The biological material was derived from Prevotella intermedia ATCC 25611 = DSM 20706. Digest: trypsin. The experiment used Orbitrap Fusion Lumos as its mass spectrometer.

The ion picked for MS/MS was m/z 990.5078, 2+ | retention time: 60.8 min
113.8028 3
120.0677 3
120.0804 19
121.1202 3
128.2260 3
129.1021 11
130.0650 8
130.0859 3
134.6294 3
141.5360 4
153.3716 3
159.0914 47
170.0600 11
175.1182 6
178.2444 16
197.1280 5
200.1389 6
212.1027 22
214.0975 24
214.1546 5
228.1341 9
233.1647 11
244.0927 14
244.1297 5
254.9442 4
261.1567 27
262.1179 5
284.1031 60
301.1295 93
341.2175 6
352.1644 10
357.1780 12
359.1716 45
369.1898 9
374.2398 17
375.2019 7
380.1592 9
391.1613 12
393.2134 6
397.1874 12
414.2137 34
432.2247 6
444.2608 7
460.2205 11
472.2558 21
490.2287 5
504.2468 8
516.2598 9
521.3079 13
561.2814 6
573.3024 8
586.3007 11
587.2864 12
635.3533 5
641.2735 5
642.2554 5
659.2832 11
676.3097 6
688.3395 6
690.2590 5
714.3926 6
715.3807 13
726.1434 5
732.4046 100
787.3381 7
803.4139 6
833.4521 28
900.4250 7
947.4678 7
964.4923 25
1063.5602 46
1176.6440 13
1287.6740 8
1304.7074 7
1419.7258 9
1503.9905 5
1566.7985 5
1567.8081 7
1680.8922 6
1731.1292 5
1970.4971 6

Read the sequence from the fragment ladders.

Neutral mass 1979.001 Da (precursor m/z 990.5078, 2+).

Start at 19.018 (water plus a proton) and follow the y series from the C-terminus:
y2 261.1567: +242.1389 = a gap that may be E + L/I, or K + N (this step gives no order)
y3 374.2398: +113.0831 = L/I
y4 521.3079: +147.0681 = F
y5 635.3533: +114.0454 = N
y6 732.4046: +97.0513 = P
y7 833.4521: +101.0475 = T
y8 964.4923: +131.0402 = M
y9 1063.5602: +99.0679 = V
y10 1176.6440: +113.0838 = L/I
y11 1304.7074: +128.0634 = Q
y12 1419.7258: +115.0184 = D
y13 1566.7985: +147.0727 = F
Final y -> MH+: 413.21 = an unassigned stretch

b ions, from the N-terminus, starting at a proton (1.007):
b2 301.1295: +300.1222 = a gap that may be H + Y, or N + W (this step gives no order)
b3 414.2137: +113.0842 = L/I
b4 561.2814: +147.0677 = F
b5 676.3097: +115.0283 = D

The steps fix <gap 300.1222>LFDQLVMTPNFL<gap 242.1389>, where a mass stands for residues that they leave open. Read L as L or I.

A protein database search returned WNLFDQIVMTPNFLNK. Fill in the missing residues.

300.1222 = WN (calculated 300.122)
242.1389 = NK (calculated 242.138)
The peptide's calculated mass is 1978.998 Da.

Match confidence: 99%
Fragment assignments:
120.0804 → F immonium
129.1021 → y1-H2O
130.0859 → y1-NH3
159.0914 → W immonium
200.1389 → int. NL-CO
212.1027 → int. PN
228.1341 → int. NL
244.0927 → int. DQ
244.1297 → y2-NH3
261.1567 → y2
262.1179 → int. NF
284.1031 → b2-NH3
301.1295 → b2
341.2175 → int. QIV
357.1780 → int. DQI
359.1716 → int. PNF
374.2398 → y3
375.2019 → int. NLF
391.1613 → int. FDQ
397.1874 → b3-NH3
414.2137 → b3
460.2205 → int. TPNF
472.2558 → int. QIVM
490.2287 → int. NLFD
504.2468 → int. LFDQ
521.3079 → y4
561.2814 → b4
586.3007 → int. PNFLN
635.3533 → y5
659.2832 → b5-NH3
676.3097 → b5
715.3807 → y6-NH3
732.4046 → y6
787.3381 → b6-NH3
833.4521 → y7
900.4250 → b7-NH3
947.4678 → y8-NH3
964.4923 → y8
1063.5602 → y9
1176.6440 → y10
1287.6740 → y11-NH3
1304.7074 → y11
1419.7258 → y12
1566.7985 → y13
1567.8081 → y13 iso1